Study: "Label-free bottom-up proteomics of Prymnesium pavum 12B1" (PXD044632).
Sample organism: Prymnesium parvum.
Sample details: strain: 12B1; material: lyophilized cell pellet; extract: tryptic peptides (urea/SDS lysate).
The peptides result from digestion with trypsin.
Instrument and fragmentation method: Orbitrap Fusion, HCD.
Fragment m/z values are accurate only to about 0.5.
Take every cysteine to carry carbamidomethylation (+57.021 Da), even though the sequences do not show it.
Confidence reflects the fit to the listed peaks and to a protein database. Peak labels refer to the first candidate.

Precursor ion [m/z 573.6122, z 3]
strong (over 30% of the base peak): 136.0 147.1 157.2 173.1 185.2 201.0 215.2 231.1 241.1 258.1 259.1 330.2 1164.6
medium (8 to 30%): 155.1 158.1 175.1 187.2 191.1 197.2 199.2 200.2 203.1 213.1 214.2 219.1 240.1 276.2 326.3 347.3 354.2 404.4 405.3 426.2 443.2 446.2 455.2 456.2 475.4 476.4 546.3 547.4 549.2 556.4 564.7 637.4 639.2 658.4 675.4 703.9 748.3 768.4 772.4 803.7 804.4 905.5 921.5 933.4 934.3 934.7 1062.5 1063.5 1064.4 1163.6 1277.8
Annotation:
m/z 147.1: y1 +K
m/z 276.2: y2 +E
m/z 404.4: y3 +K
m/z 475.4: y4 +A
m/z 546.3: y5 +A
m/z 675.4: y6 +E
m/z 804.4: y7 +E
m/z 933.4: y8 +E
m/z 1062.5: y9 +E
m/z 1163.6: y10 +T
m/z 803.7: y14^2
m/z 185.2: b2 +LA
m/z 443.2: b4 +EE
m/z 556.4: b5 +L
m/z 258.1: y2-H2O
m/z 259.1: y2-NH3
m/z 157.2: a2
m/z 658.4: b12^2 or y6-NH3
m/z 476.4: y4 iso1
m/z 547.4: y5 iso1
Best hit: LAEELTEEEEAAKEK
Confidence: 99%
Other candidates: none
Modifications: none | Precursor error: -6.4 ppm | Bond coverage: 13 of 14 | From protein: Ion transport domain-containing protein (AB1Y20_002365, A0AB34J8Y3) | Residues: 366-380 | Neutral mass: 1717.815 Da | Stretches of unproven order: none